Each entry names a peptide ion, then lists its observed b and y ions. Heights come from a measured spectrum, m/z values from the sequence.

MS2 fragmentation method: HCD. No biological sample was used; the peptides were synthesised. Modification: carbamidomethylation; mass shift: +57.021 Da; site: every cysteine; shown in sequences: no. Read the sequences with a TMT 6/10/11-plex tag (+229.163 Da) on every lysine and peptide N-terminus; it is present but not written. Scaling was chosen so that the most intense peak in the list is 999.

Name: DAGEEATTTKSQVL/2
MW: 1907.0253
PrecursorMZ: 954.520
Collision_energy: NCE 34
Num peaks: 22
132.102 20 y1
231.170 120 y2
345.197 999 b1
416.234 370 b2
473.256 210 b3
602.298 380 b4
718.396 110 y11++
731.341 380 b5
731.893 280 b10++
775.409 270 b11++
802.378 230 b6
803.519 120 y5
839.438 579 b12++
888.973 290 b13++
903.426 140 b7
1004.473 70 b8
1105.521 50 b9
1177.699 80 y9
1306.742 60 y10
1435.784 10 y11
1492.806 50 y12
1563.843 50 y13

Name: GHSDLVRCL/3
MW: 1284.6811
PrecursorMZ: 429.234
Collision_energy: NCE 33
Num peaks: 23
132.102 80 y1
212.629 609 b2++
256.145 210 b3++
274.155 10 y4++
287.192 210 b1
292.133 80 y2
313.658 999 b4++
330.697 30 y5++
370.200 160 b5++
388.210 10 y6++
419.735 30 b6++
424.251 579 b2
448.234 330 y3
497.785 50 b7++
500.256 20 y8++
511.283 40 b3
547.302 729 y4
577.801 40 b8++
626.310 230 b4
660.386 509 y5
739.394 40 b5
775.413 300 y6
862.445 180 y7

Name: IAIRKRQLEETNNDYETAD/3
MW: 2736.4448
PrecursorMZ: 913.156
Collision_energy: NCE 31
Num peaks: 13
134.045 185 y1
205.082 444 y2
306.130 222 y3
343.254 111 b1
598.921 74 b6++
784.014 185 b9++
848.535 185 b10++
956.081 111 b12++
1013.102 111 b13++
1070.616 999 b14++
1152.147 259 b15++
1216.669 481 b16++
1267.192 74 b17++

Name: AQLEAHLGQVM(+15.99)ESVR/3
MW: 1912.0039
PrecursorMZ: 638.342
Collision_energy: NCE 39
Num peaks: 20
175.119 210 y1
274.187 30 y2
301.207 100 b1
361.219 120 y3
429.266 320 b2
440.248 410 b6++
490.262 60 y4
496.790 80 b7++
525.301 100 b8++
542.350 250 b3
586.298 10 y10++
589.330 110 b9++
637.297 30 y5
638.864 100 b10++
671.393 789 b4
736.366 30 y6
742.430 999 b5
879.489 60 b6
921.446 90 y8
1034.530 30 y9

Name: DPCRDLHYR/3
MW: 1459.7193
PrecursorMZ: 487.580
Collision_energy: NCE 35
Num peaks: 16
175.119 170 y1
238.124 20 y3++
294.666 10 y4++
338.182 40 y2
345.197 699 b1
379.694 20 b4++
430.230 20 y6++
437.208 80 b5++
442.250 10 b2
475.241 40 y3
493.750 20 b6++
558.772 999 y8++
562.279 110 b7++
588.325 70 y4
643.811 30 b8++
703.352 30 y5

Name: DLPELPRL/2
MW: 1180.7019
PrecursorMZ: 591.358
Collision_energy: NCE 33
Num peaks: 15
132.102 20 y1
288.203 20 y2
345.197 849 b1
362.721 130 y6++
385.256 280 y3
419.263 80 y7++
458.281 559 b2
498.340 779 y4
525.811 460 b7++
555.334 40 b3
627.382 20 y5
684.377 999 b4
724.435 509 y6
797.461 500 b5
837.519 519 y7

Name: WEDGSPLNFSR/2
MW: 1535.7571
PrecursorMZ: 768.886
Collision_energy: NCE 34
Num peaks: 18
175.119 240 y1
262.151 60 y2
409.219 50 y3
416.250 220 b1
523.262 40 y4
545.292 200 b2
660.319 679 b3
717.341 70 b4
733.399 120 y6
804.373 370 b5
820.431 30 y7
877.453 999 y8
992.480 180 y9
1014.509 160 b7
1121.522 200 y10
1128.552 100 b8
1275.621 30 b9
1362.653 100 b10

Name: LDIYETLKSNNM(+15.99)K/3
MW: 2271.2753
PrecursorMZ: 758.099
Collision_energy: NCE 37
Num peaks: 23
343.254 341 b1
376.276 379 y1
458.281 999 b2
523.311 13 y2
571.365 215 b3
598.347 25 y6++
637.354 25 y3
654.889 13 y7++
705.413 38 y8++
717.934 202 b8++
734.429 139 b4
751.397 13 y4
761.450 63 b9++
818.472 76 b10++
838.429 38 y5
851.466 25 y10++
863.471 126 b5
875.493 101 b11++
908.008 38 y11++
949.011 13 b12++
964.519 63 b6
965.521 51 y12++
1077.603 38 b7

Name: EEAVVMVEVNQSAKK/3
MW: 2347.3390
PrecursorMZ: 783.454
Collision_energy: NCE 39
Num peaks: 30
359.213 270 b1
367.270 20 y2++
376.276 340 y1
402.789 60 y3++
446.305 90 y4++
488.255 490 b2
510.334 130 y5++
559.292 739 b3
567.356 200 y6++
616.890 170 y7++
658.361 999 b4
681.411 100 y8++
730.945 50 y9++
733.534 130 y2
757.429 919 b5
796.466 100 y10++
804.571 140 y3
846.000 80 y11++
888.470 470 b6
891.603 200 y4
895.534 30 y12++
931.053 30 y13++
987.043 40 b14++
987.538 210 b7
1019.661 70 y5
1116.581 120 b8
1133.704 130 y6
1215.649 40 b9
1232.773 50 y7
1361.815 40 y8

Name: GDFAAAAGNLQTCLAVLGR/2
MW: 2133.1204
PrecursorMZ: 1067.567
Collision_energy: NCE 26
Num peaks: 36
175.119 180 y1
232.140 200 y2
287.192 100 b1
345.224 250 y3
402.219 999 b2
444.293 150 y4
515.330 160 y5
549.287 380 b3
620.324 649 b4
628.414 90 y6
691.361 769 b5
762.398 719 b6
788.445 100 y7
833.435 569 b7
889.492 220 y8
890.457 190 b8
1004.500 270 b9
1017.551 240 y9
1117.584 250 b10
1130.635 180 y10
1244.678 170 y11
1245.642 250 b11
1301.699 609 y12
1346.690 90 b12
1372.737 539 y13
1443.774 480 y14
1506.721 50 b13
1514.811 400 y15
1585.848 240 y16
1619.805 70 b14
1690.842 90 b15
1732.916 410 y17
1789.910 90 b16
1847.943 40 y18
1902.995 40 b17
1960.016 50 b18

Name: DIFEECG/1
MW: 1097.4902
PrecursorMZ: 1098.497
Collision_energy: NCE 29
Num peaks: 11
236.070 60 y2
345.197 879 b1
365.113 30 y3
458.281 929 b2
494.155 10 y4
605.350 749 b3
641.224 20 y5
734.392 999 b4
754.308 10 y6
863.435 869 b5
1023.465 290 b6